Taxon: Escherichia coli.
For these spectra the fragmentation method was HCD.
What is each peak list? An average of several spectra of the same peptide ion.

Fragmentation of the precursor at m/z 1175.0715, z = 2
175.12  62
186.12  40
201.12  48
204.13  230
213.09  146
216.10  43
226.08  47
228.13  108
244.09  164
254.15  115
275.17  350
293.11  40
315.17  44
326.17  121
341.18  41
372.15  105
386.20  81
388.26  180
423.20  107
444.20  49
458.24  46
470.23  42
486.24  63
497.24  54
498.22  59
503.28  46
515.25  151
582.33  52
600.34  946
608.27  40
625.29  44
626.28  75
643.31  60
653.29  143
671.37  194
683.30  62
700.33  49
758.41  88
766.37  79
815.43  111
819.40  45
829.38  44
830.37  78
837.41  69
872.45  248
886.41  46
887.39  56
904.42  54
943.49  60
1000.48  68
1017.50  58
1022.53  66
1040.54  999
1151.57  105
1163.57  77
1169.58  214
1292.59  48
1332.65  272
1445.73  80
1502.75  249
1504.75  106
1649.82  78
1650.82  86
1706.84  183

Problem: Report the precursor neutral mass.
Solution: M = (m/z − 1.00728) × 2 = 2348.128 Da.

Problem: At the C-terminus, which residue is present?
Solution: It is lysine (K).

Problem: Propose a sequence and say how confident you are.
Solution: ASLNEQGFGLYEPAGGSAPDIAGK (confidence 99%)

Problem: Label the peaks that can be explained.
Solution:
| m/z | ion |
|---|---|
| 204.13 | y2+ |
| 275.17 | y3+ |
| 388.26 | y4+ |
| 503.28 | y5+ |
| 600.34 | y6+ |
| 671.37 | y7+ |
| 758.41 | y8+ |
| 815.43 | y9+ |
| 872.45 | y10+ |
| 943.49 | y11+ |
| 1040.54 | y12+ |
| 1169.58 | y13+ |
| 1332.65 | y14+ |
| 1445.73 | y15+ |
| 1502.75 | y16+ |
| 1649.82 | y17+ |
| 1706.84 | y18+ |
| 386.20 | b4+ |
| 515.25 | b5+ |
| 643.31 | b6+ |
| 700.33 | b7+ |
| 904.42 | b9+ |
| 1017.50 | b10+ |
| 186.12 | y2-H2O+ |
| 582.33 | y6-H2O+ |
| 1022.53 | y12-H2O+ |
| 1151.57 | y13-H2O+ |
| 254.15 | b3-H2O+ |
| 497.24 | b5-H2O+ |
| 498.22 | b5-NH3+ |
| 625.29 | b6-H2O+ |
| 626.28 | b6-NH3+ |
| 683.30 | b7-NH3+ |
| 829.38 | b8-H2O+ |
| 830.37 | b8-NH3+ |
| 886.41 | b9-H2O+ |
| 887.39 | b9-NH3+ |
| 1000.48 | b10-NH3+ |
| 1292.59 | b12-NH3+ |
| 201.12 | SL internal |
| 213.09 | PD internal |
| 216.10 | GSA internal |
| 226.08 | NE-H2O internal |
| 228.13 | LN internal |
| 244.09 | NE internal |
| 293.11 | YE internal |
| 315.17 | SLN internal |
| 326.17 | PDI internal |
| 372.15 | NEQ internal |
| 444.20 | SLNE internal |
| 1650.82 | y17+ isotope |

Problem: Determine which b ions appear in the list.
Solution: b4, b5, b6, b7, b9 and b10.

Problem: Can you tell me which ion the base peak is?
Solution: m/z 1040.54, ion y12+, the last 12 residues (PAGGSAPDIAGK), charge 1+.